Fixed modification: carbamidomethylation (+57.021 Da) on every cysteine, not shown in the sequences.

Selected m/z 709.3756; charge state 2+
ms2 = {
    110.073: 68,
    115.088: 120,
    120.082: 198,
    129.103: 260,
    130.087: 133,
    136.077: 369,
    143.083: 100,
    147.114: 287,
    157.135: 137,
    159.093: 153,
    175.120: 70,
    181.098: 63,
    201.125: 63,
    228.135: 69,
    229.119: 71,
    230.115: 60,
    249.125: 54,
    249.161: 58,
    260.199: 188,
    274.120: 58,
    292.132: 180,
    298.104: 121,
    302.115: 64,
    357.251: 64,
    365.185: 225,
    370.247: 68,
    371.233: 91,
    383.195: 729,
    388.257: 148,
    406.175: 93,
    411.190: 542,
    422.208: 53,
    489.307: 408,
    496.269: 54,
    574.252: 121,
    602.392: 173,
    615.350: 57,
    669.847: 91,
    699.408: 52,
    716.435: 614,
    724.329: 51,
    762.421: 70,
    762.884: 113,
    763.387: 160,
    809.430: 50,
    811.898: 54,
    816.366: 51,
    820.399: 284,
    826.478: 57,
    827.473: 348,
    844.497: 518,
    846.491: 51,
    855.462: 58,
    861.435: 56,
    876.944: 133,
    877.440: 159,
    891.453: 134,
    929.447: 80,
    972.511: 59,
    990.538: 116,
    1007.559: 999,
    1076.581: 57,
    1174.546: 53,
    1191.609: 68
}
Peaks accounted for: 129.103 y1-H2O, 130.087 y1-NH3, 136.077 immonium Y, 147.114 y1, 228.135 internal NL, 230.115 internal TQ, 260.199 y2, 292.132 internal YQ, 298.104 b3, 370.247 y3-H2O, 371.233 y3-NH3, 383.195 a4, 388.257 y3, 406.175 internal YQN, 411.190 b4, 489.307 y4, 574.252 b5, 602.392 y5, 699.408 y6-NH3, 716.435 y6, 816.366 b7, 826.478 y7-H2O, 827.473 y7-NH3, 844.497 y7, 929.447 b8, 990.538 y8-NH3, 1007.559 y8
ID: (-17.03)-QDAIYQNLTQLK [near certain]
PTMs: cyclisation to pyroglutamate on the N-terminus; Chemical formula: C63H100N16O21; Monoisotopic mass: 1416.7249 Da; Mass error: +8.3 ppm; Share of listed intensity explained: 67%; Backbone bonds with an ion: 9 of 11; Precursor neutral mass: 1416.737 Da

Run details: Species: Homo sapiens. For these spectra the fragmentation method was HCD.